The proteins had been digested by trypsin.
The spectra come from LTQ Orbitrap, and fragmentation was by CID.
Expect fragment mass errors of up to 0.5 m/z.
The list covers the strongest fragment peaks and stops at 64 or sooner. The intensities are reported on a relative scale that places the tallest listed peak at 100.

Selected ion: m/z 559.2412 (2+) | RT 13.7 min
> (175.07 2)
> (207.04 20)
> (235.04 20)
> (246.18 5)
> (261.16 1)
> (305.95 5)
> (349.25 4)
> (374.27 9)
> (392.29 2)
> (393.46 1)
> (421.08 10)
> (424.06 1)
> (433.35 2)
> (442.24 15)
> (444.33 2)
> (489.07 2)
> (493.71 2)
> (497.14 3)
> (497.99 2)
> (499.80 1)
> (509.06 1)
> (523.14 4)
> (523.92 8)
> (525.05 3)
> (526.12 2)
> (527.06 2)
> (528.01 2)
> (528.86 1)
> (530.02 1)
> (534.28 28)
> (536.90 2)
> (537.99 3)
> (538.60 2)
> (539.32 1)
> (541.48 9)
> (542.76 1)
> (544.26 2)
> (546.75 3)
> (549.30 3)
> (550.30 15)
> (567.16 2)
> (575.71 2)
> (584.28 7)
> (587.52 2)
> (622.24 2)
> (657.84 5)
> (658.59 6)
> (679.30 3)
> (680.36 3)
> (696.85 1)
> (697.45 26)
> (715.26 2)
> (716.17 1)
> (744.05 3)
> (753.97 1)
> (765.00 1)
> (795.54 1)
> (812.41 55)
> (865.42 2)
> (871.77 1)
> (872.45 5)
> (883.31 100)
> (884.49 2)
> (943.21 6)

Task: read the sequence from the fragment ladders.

With m/z 559.2412 and charge 2+, the precursor has a neutral mass of 1116.468 Da.

y ions in order from the C-terminus, measured from water plus a proton (19.018):
y2 246.18: +227.16 = a gap that could be A + R, or K/Q + V, or L/I + N
y3 374.27: +128.09 = K/Q
y4 534.28: +160.01 = C(+57.02)
y5 697.45: +163.17 = Y
y6 812.41: +114.96 = D
y7 883.31: +70.90 = A
How far from the last y ion to MH+? 234.17 = a gap that could be A + Y, or F + S, or H + P, or M(+15.99) + S

b ladder, starting at 1.007 for a proton, read from the N-terminus:
b2 235.04: +234.03 = a gap that could be A + Y, or F + S, or H + P, or M(+15.99) + S
b 421.08: +186.04 = a gap that could be W, or A + D, or E + G, or S + V
b 584.28: +163.20 = Y
b 872.45: +288.17 = a gap that could be C(+57.02) + K/Q
b 943.21: +70.76 = A
From the last b ion to the whole peptide (MH+ - H2O): 156.25 = R

Putting the steps together: [gap 234.03]ADYC[+57.0215](K/Q)AR. This is not a full sequence.

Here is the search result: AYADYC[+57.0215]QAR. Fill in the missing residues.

234.03 Da is AY, whose residues add up to 234.100.
Whole peptide: calculated 1116.466 Da, measured 1116.468.

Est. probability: 0.99
Interpreted peaks:
207.04  a2
235.04  b2
246.18  y2
349.25  y5^2
374.27  y3
421.08  b4
442.24  y7^2
523.92  y8^2
534.28  y4
550.30  p-H2O^2
584.28  b5
679.30  y5-H2O
680.36  y5-NH3
697.45  y5
812.41  y6
865.42  y7-H2O
872.45  b7
883.31  y7
884.49  y7 isotope
943.21  b8